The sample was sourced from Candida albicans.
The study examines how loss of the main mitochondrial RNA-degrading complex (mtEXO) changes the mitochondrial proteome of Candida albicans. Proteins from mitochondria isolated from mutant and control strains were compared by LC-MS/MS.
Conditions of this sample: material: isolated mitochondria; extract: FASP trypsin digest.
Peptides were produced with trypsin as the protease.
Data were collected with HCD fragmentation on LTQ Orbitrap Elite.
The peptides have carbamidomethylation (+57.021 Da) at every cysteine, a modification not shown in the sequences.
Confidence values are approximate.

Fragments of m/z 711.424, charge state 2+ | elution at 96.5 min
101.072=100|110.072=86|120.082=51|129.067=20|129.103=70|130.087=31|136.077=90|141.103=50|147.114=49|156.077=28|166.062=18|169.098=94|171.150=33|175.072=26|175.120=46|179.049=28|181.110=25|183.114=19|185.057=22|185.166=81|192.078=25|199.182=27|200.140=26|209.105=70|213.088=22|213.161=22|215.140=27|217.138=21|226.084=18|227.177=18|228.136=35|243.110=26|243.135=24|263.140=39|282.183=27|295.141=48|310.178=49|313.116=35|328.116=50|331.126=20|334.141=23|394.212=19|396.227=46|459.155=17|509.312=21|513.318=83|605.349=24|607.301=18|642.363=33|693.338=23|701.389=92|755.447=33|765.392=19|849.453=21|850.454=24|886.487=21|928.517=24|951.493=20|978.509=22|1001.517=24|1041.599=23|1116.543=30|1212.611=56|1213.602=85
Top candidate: LVPALNIPDQTIK
Certainty: 90%
Next best: none in contention
Mods: none | Monoisotopic mass: 1420.8290 Da | Matched intensity: 22% | Protein: Acetylornithine aminotransferase, mitochondrial (ARG8, A0A1D8PM83) | Protein positions: 429-441 | Residues the ladder does not order: L1-V2, P3-A4, N6-I7, P8-I12
Peaks accounted for: {"Imm-Q": 101.072, "y1-H2O": 129.103, "y1-NH3": 130.087, "y1": 147.114, "a2": 185.166, "b2": 213.161, "y11^2": 605.349, "y6": 701.389, "y8": 928.517, "y9": 1041.599}